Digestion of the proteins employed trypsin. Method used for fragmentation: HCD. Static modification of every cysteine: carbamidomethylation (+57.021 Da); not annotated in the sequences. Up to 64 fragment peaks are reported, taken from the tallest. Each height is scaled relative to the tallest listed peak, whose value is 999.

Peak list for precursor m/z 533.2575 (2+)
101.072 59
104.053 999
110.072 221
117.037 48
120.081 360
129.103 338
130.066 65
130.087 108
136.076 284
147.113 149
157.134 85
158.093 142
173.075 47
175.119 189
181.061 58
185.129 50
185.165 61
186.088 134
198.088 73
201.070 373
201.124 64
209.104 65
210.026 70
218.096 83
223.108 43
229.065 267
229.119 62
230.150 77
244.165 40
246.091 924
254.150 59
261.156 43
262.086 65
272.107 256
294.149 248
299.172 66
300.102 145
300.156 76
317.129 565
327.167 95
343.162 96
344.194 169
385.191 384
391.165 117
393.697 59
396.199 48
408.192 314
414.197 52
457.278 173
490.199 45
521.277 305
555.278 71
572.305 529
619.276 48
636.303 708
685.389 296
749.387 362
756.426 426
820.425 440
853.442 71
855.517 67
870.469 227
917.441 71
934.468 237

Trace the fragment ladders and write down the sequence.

In neutral form, the 2+ precursor at m/z 533.2575 has a mass of 1064.500 Da.

y ions in order from the C-terminus, measured from water plus a proton (19.018):
y1 147.113: +128.095 = K
y2 294.149: +147.036 = M(+15.99)
y3 408.192: +114.043 = N
y4 521.277: +113.085 = L/I
y5 636.303: +115.026 = D
y6 749.387: +113.084 = L/I
y7 820.425: +71.038 = A
y8 934.468: +114.043 = N
From: last y ion; to: whole peptide (MH+); difference: 131.04 = M

b ladder, read from the N-terminal end, beginning with a proton (1.007):
b2 246.091: +245.084 = a gap that fits M + N (order open)
b3 317.129: +71.038 = A

This spectrum was matched to MNALDLNM[Oxidation]K, which has a computed mass of 1064.499 Da. The mass differences alone cannot distinguish L from I.

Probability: 0.99
Fragment ions: 147.113 (y1), 294.149 (y2), 408.192 (y3), 521.277 (y4), 636.303 (y5), 749.387 (y6), 820.425 (y7), 934.468 (y8), 246.091 (b2), 317.129 (b3), 129.103 (y1-H2O), 130.087 (y1-NH3), 230.150 (y2-CH4SO), 344.194 (y3-CH4SO), 391.165 (y3-NH3), 457.278 (y4-CH4SO), 572.305 (y5-CH4SO), 619.276 (y5-NH3), 685.389 (y6-CH4SO), 756.426 (y7-CH4SO), 870.469 (y8-CH4SO), 917.441 (y8-NH3), 229.065 (b2-NH3), 300.102 (b3-NH3), 218.096 (a2), 157.134 (internal AL-CO), 158.093 (internal NA-CO), 185.129 (internal AL), 186.088 (internal NA), 201.124 (internal LD-CO), 229.119 (internal LD), 262.086 (internal NM[Oxidation]), 299.172 (internal NAL), 300.156 (internal ALD), 343.162 (internal DLN), 414.197 (internal NALD), 490.199 (internal DLNM[Oxidation]), 104.053 (Imm-M)